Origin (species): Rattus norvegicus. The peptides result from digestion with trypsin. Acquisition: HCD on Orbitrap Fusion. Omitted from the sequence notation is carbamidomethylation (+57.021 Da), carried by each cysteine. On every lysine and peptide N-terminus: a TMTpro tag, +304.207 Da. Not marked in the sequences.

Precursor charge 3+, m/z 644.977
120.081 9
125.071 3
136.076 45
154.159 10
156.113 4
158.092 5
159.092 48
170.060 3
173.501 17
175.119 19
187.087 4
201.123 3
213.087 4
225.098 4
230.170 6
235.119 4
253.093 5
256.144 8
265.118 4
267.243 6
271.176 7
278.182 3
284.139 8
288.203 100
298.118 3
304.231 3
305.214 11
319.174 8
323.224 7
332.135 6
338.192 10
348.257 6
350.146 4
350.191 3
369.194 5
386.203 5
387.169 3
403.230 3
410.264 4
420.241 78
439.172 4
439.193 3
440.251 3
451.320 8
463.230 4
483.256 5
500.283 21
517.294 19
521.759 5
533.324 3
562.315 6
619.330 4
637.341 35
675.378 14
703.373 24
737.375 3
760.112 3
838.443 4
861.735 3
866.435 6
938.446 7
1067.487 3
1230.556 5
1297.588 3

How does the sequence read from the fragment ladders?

The uncharged mass of the precursor at m/z 644.977 (3+) is 1931.909 Da.

Start at 19.018 (water plus a proton) and follow the y series from the C-terminus:
y1 175.119: +156.101 = R
y2 288.203: +113.084 = L/I
y3 403.230: +115.027 = D
y4 500.283: +97.053 = P
y5 637.341: +137.058 = H
y7 938.446: +301.105 = a gap that fits D + W (order open)
y8 1067.487: +129.041 = E
y9 1230.556: +163.069 = Y
From the final y ion to the full peptide (MH+): 702.36 = a stretch that the mass alone does not identify

From the N-terminus, the b series, with one proton (1.007) as its origin:
b1 420.241: +419.234 = D with the terminal +304.21
b2 517.294: +97.053 = P
b3 703.373: +186.079 = W
b4 866.435: +163.062 = Y

Reading, N- to C-terminus: DPWYE{301.105}HPDLR (unresolved stretches are given as masses). I and L are not distinguished.

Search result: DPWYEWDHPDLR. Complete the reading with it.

301.105: WD, 301.106 by calculation
Peptide mass: 1931.913 Da (calculated).

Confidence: 99%
Matched peaks: immonium Y at 136.08, y1-NH3 at 158.09, immonium W at 159.09, y1 at 175.12, internal PD at 213.09, internal DH-CO at 225.10, internal HP at 235.12, internal DH at 253.09, internal PW-CO at 256.14, y2-NH3 at 271.18, internal PW at 284.14, y2 at 288.20, intact tag at 305.21, y5++ at 319.17, internal DHP at 350.15, y3-NH3 at 386.20, y3 at 403.23, b1 at 420.24, internal WDH at 439.17, internal HPDL at 463.23, y4-NH3 at 483.26, y4 at 500.28, b2 at 517.29, y5-H2O at 619.33, y5 at 637.34, a3 at 675.38, b3 at 703.37, a4 at 838.44, b4 at 866.44, y7 at 938.45, y8 at 1067.49, y9 at 1230.56